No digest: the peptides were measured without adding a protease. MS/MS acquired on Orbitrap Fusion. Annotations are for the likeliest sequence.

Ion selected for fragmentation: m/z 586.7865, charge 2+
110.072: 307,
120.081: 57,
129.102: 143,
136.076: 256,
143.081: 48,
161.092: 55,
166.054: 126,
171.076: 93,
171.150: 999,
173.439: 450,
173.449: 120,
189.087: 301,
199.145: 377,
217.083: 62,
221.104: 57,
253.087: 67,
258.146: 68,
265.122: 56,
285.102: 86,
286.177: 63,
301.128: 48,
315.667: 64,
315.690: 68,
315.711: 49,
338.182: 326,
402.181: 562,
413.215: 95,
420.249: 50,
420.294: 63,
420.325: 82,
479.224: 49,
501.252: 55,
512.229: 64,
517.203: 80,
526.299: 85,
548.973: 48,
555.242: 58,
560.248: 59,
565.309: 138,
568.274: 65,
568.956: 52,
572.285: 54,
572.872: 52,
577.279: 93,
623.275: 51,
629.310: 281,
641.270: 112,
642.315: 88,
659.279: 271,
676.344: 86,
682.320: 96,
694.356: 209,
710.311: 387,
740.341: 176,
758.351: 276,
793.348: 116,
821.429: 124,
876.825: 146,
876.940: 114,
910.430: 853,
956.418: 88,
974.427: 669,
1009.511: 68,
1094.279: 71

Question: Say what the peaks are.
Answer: 265.122 -> y2, 402.181 -> y3, 501.252 -> y4, 572.285 -> y5, 629.310 -> y6, 758.351 -> y7, 974.427 -> y9, 199.145 -> b2, 286.177 -> b3, 338.182 -> y3-CH4SO, 565.309 -> y6-CH4SO, 694.356 -> y7-CH4SO, 740.341 -> y7-H2O, 910.430 -> y9-CH4SO, 956.418 -> y9-H2O, 171.150 -> a2, 110.072 -> imm(H)

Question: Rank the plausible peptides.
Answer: VVSEEGAVHM[+15.9949]V
Confidence: 99%

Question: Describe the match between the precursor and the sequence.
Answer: The calculated value is m/z 586.7844, and the resulting error is +3.5 ppm.

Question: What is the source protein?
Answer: Zinc finger protein 407 (ZNF407, Q9C0G0), residues 2106 to 2116.

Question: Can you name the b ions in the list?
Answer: b2 and b3.